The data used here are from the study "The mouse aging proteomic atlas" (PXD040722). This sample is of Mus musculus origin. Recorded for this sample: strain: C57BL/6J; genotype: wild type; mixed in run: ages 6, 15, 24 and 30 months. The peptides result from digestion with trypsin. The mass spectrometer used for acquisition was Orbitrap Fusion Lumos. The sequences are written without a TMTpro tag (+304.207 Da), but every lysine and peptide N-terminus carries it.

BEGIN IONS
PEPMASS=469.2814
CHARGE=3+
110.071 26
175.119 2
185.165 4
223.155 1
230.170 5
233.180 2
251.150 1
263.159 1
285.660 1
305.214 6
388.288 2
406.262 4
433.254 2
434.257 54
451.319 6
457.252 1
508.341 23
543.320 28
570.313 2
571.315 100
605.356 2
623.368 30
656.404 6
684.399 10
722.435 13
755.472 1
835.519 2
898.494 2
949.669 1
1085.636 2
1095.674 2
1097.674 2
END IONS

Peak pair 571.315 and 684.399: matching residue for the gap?
The gap equals 113.084 and corresponds to leucine or isoleucine (L/I), which has a residue mass of 113.084.

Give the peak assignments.
immonium H (110.071), int. HL-CO (223.155), int. HL (251.150), whole tag (305.214), a1 (406.262), b1 (434.257), y1 (451.319), y2 (508.341), a2 (543.320), b2 (571.315), y3-H2O (605.356), y3 (623.368), a3 (656.404), b3 (684.399), y4 (722.435), y5 (835.519), b5 (898.494)

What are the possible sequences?
EHLVDGK
Confidence in the match: 99%

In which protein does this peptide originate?
Ras-specific guanine nucleotide-releasing factor 2 (Rasgrf2, P70392), residues 710 to 716.